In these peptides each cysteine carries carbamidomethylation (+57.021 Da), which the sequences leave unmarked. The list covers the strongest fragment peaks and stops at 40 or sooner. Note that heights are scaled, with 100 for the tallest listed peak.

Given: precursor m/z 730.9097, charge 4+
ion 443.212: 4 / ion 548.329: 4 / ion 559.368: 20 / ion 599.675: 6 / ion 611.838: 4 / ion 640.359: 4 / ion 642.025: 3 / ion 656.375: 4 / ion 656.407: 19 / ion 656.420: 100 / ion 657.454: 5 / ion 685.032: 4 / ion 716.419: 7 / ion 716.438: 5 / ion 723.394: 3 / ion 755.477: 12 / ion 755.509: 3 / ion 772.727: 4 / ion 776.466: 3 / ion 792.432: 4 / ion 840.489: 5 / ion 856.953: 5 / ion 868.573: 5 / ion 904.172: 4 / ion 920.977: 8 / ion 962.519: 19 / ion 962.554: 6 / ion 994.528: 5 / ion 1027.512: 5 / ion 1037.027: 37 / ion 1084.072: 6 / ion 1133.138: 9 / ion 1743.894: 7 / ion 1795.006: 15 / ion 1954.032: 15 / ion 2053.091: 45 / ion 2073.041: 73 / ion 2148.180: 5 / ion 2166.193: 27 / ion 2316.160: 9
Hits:
1. VIPHTPAPGQKPITLEDEELVPSALIR [90%]
Modified residues: none; Calculated mass: 2919.6070 Da; Precursor error: +0.9 ppm; Matched intensity: 38%; Backbone bonds with an ion: 9 of 26; Precursor neutral mass: 2919.610 Da; Stretches of unproven order: V1-T5, P6-A7, P8-E16, S23-R27
Ion assignments: 548.329 -> b5 | 559.368 -> y5 | 642.025 -> b18+++ | 656.407 -> y6 | 685.032 -> b19+++ | 716.419 -> b7 | 755.477 -> y7 | 840.489 -> b16++ | 868.573 -> y8 | 962.519 -> b18++ | 1133.138 -> b21++ | 1795.006 -> b17 | 2053.091 -> b19 | 2148.180 -> b20-H2O | 2166.193 -> b20

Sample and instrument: The sample analysed here came from Arabidopsis thaliana. Experimental condition: material: seedlings; time: 10 days; extract: anti-GFP immunoprecipitation. The proteins had been digested by trypsin. Spectra were recorded on timsTOF Pro using CID fragmentation.